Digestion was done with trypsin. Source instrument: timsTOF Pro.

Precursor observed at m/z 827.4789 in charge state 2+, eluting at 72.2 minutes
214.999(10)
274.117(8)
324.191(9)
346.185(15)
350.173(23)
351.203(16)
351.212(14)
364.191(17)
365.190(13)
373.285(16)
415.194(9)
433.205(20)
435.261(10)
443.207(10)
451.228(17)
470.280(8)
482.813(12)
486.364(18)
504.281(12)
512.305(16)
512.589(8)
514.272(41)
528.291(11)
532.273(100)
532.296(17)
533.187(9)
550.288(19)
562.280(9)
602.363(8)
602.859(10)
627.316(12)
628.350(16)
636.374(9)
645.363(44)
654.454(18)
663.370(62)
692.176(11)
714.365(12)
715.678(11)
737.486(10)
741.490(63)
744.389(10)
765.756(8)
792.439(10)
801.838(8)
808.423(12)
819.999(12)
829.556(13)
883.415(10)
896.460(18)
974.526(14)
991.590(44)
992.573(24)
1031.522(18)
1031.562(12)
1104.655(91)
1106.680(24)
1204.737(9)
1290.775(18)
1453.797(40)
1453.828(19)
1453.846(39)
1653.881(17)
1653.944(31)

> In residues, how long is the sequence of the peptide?
15 residues long.

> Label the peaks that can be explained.
  532.27 b5-18
  1104.66 y10
  741.49 y7
  663.37 b6
  645.36 b6-18
  991.59 y9
  1653.94 parent
  350.17 internal VYS
  433.21 b4-18
  550.29 b5
  1453.83 y13
  486.36 y4
  654.45 y6
  1290.78 y12
  364.19 b3
  373.29 y3
  808.42 b7-18
  602.86 y11^2 M+1
  602.36 y11^2

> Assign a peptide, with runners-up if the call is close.
TVYSVLYSSPAILLK (99%)

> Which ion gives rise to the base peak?
Ion b5-18 is the peak at m/z 532.273: the first 5 residues (TVYSV), charge 1+ after loss of water.

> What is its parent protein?
Polypeptide N-acetylgalactosaminyltransferase (GALNT3, A0AAA9S5W3), residues 204 to 218.